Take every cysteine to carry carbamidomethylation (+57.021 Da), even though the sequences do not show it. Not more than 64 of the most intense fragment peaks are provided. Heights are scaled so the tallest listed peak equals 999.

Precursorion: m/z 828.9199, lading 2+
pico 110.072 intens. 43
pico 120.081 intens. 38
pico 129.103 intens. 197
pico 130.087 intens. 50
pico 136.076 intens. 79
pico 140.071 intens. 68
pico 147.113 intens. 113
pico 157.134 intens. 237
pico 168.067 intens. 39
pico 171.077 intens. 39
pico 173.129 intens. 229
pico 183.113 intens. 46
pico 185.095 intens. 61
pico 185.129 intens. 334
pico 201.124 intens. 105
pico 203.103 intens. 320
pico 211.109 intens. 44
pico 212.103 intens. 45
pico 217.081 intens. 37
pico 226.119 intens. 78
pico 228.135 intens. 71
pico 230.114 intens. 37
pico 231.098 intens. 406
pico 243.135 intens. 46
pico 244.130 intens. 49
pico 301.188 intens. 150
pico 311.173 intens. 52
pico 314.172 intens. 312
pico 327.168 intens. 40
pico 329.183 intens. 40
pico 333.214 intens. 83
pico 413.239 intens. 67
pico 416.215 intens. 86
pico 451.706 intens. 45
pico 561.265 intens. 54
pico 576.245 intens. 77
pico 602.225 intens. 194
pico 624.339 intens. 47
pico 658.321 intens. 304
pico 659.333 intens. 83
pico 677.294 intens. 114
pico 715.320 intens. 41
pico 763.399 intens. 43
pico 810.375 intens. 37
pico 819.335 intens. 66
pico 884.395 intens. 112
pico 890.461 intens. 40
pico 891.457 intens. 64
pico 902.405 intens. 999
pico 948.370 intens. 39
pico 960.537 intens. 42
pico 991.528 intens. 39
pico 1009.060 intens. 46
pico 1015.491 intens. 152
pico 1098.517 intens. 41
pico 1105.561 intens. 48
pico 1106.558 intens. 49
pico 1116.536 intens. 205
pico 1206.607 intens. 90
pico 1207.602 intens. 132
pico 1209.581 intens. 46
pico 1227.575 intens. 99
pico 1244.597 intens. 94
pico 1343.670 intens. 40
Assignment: ALEVQTLPQTCDGPK
Assignment confidence: very high, 99%
Next best: none in contention
PTMs: only the fixed ones
Chemical formula: C70H117N19O25S
Backbone bonds with an ion: 11 of 14
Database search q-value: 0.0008
From protein: Alpha-2-macroglobulin (A2M, Q7SIH1)
Position in protein: 1379-1393
Taxon: Bos taurus
Precursor neutral mass: 1655.825 Da
Order taken from the database: A1-L2, P8-Q9, G13-P14
Annotation: y1 at 147.11; y3 at 301.19; y4 at 416.22; y5 at 576.25; y6 at 677.29; y8 at 902.41; y8++ at 451.71; y9 at 1015.49; y10 at 1116.54; y11 at 1244.60; y12 at 1343.67; b2 at 185.13; b3 at 314.17; b4 at 413.24; y1-H2O at 129.10; y1-NH3 at 130.09; y8-H2O at 884.40; y11-NH3 at 1227.58; b6-H2O at 624.34; a2 at 157.13; internal QT-H2O at 212.10; internal PQ at 226.12; internal VQ at 228.14; internal QT at 230.11; internal LE at 243.14; internal VQT-H2O at 311.17; internal PQT at 327.17; internal VQT at 329.18; internal PQTCD at 602.23

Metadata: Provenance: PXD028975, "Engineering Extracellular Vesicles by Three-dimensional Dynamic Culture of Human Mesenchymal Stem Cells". This one is from Homo sapiens. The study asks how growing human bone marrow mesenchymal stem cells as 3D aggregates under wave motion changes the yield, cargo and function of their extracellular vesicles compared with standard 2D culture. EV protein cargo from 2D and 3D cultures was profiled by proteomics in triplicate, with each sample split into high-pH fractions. Recorded for this sample: strain: primary bone marrow mesenchymal stem cells; material: extracellular vesicles from conditioned medium; treatment: 3D dynamic aggregate culture; medium: alpha-MEM with 10% EV-depleted fetal bovine serum; extract: PEG precipitation, S-trap digest, high pH reversed-phase fractionation. Digestion protease: trypsin. MS instrument: Q Exactive HF.